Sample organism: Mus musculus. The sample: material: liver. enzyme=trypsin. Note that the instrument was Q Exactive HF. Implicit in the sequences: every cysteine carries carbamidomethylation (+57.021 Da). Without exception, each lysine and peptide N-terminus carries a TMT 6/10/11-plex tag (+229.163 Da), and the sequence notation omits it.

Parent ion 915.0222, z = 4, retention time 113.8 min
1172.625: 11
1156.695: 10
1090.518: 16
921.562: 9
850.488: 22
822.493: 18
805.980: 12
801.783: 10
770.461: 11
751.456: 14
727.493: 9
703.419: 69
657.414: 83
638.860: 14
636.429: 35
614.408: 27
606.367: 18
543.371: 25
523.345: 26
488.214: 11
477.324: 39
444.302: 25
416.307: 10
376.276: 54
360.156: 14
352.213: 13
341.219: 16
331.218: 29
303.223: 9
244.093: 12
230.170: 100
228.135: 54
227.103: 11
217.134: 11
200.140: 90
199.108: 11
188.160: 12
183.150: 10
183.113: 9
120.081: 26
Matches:
1. TIVAINKDPEAPIFQVADYGIVADLFK with a sodium ion in place of a proton (+21.982 Da) (unlocalised), probability 90%
Taxon: Mus musculus
Peak identities: 230.170: whole tag | 200.140: int(IN-CO) | 657.414: b(8)++ | 228.135: int(IN) | 376.276: y(1) | 636.429: y(3) | 331.218: b(1) | 614.408: b(4) | 523.345: y(2) | 120.081: immonium F | 444.302: b(2) | 543.371: b(3) | 822.493: y(5) | 341.219: int(GIVA) | 751.456: y(4) | 805.980: b(11)++ | 227.103: int(PE) | 770.461: b(10)++ | 199.108: int(PE-CO) | 1172.625: y(19)++ | 416.307: a(2) | 303.223: a(1) | 921.562: y(6) | 727.493: b(5)